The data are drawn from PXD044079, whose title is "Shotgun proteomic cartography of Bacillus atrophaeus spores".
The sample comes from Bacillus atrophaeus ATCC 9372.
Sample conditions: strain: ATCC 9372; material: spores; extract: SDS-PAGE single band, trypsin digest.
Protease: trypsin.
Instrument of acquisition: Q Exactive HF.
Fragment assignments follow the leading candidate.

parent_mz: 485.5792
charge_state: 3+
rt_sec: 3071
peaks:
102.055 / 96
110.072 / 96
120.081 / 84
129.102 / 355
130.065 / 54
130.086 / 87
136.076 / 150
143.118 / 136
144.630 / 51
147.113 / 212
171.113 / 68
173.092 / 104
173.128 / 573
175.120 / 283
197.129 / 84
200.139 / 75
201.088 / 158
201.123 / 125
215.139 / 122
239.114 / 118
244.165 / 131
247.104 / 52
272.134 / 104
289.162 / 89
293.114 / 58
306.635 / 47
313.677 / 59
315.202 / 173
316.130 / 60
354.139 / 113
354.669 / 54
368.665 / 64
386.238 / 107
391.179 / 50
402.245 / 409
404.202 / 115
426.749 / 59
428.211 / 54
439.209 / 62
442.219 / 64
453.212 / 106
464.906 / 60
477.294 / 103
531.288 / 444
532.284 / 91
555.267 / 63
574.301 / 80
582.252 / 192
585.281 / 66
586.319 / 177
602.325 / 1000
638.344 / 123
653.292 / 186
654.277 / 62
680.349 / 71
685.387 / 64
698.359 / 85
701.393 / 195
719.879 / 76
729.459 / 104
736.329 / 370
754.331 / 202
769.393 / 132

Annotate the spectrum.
[(175.120, "y1+"), (289.162, "y2+"), (402.245, "y3+"), (531.288, "y4+"), (602.325, "y5+"), (701.393, "y6+"), (239.114, "b2+"), (354.139, "b3+"), (453.212, "b4+"), (582.252, "b5+"), (653.292, "b6+"), (754.331, "b7+"), (272.134, "y2-NH3+"), (736.329, "b7-H2O+"), (368.665, "b7-H2O++"), (143.118, "internal-VA-CO"), (171.113, "internal-VA"), (173.092, "internal-AT"), (173.128, "internal-TV-CO"), (201.088, "internal-EA"), (201.123, "internal-TV"), (428.211, "internal-AEIN"), (102.055, "imm. E"), (110.072, "imm. H")]

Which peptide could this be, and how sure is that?
  THDVEATVAEINR	99%
Probably co-isolated: FAHAASLAVAEAPAK (3+), giving y1+ 147.113, y3+ 315.202, y4+ 386.238, b6+ 585.281, y6+ 586.319, y7+ 685.387, b7+ 698.359